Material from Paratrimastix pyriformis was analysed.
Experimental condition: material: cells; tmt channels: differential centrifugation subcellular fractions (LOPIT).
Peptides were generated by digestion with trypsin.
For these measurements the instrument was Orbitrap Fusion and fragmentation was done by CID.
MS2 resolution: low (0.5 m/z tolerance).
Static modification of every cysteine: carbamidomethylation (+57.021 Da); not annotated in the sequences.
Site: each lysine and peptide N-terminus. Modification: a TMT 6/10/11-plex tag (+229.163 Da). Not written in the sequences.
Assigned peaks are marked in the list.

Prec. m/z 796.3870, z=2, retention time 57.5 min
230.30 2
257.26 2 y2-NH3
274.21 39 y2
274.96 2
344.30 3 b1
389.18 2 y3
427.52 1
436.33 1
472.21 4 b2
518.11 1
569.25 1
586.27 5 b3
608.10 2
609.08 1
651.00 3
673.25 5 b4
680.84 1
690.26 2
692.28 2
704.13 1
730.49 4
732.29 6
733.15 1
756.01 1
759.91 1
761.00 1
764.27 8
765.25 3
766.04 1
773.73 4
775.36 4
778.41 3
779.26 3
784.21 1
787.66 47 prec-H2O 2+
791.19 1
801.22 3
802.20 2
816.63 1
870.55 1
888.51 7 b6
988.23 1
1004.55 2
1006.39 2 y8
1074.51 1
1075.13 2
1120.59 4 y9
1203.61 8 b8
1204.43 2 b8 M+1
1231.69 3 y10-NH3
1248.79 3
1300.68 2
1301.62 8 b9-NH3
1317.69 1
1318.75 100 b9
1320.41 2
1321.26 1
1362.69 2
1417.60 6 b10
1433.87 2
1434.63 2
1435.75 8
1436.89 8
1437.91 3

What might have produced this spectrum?
* NQNSQSWEDVR (prob. 0.99)